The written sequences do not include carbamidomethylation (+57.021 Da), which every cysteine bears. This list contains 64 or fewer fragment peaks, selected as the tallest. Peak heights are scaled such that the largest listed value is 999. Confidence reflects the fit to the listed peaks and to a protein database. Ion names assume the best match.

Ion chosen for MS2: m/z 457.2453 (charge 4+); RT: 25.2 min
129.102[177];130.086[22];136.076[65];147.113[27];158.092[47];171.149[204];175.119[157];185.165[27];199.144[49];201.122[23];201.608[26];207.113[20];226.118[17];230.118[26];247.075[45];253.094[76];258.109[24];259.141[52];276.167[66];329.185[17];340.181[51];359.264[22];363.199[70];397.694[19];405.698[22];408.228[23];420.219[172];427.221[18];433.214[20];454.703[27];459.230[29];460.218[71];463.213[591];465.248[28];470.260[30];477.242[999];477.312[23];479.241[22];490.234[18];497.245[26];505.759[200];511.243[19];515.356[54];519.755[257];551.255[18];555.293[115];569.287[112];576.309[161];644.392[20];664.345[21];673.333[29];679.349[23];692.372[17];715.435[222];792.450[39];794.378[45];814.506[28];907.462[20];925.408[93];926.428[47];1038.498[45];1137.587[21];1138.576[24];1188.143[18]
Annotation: 175.119 [y1 +R]; 276.167 [y2 +T]; 363.199 [y3 +S]; 420.219 [y4 +G]; 477.242 [y5 +G]; 576.309 [y6 +V]; 247.075 [b2 +MD]; 673.333 [b6]; 405.698 [b7^2+ +H]; 463.213 [b8^2+ +D]; 1038.498 [b9 +I]; 519.755 [b9^2+]; 569.287 [b10^2+ +V]; 158.092 [y1-NH3]; 259.141 [y2-NH3]; 201.608 [y4-H2O^2+]; 459.230 [y5-H2O]; 460.218 [y5-NH3]; 230.118 [y5-H2O^2+]; 454.703 [b8-NH3^2+]; 511.243 [b9-NH3^2+]; 253.094 [int HD]; 465.248 [int VHDI]
Candidates, best first:
  MDKAQVHDIVLVGGSTR (99%)
PTMs: none
Elemental formula: C77H132N24O25S
Monoisotopic mass: 1824.9516 Da
Precursor mass error: +0.3 ppm
Explained intensity: 61%
Bonds covered: 12 of 16
Order not shown by the fragments: M1-D2, K3-V6
Likely interfering peptide: VVAEGVLVK, charge 2, m/z 457.29; its peaks: 147.113 [y1]; 199.144 [b2]; 359.264 [y3]; 515.356 [y5]; 715.435 [y7]; 814.506 [y8]

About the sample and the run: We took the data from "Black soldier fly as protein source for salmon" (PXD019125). Species: Salmo salar. The study tested how diets with graded levels of black soldier fly larvae meal or paste, replacing part of the protein of a fishmeal and plant protein control diet, affect gut health, immune response and the skin mucus proteome of pre-smolt Atlantic salmon. Seven diets (two controls, three larvae meal levels, two larvae paste levels) were fed to triplicate tanks for seven weeks, and skin mucus from three fish per diet was analysed by label-free proteomics. Conditions of this sample: material: skin mucus; time: 7 weeks of feeding. The protein sample was treated with trypsin for digestion. Fragment spectra were generated by HCD and measured on Q Exactive.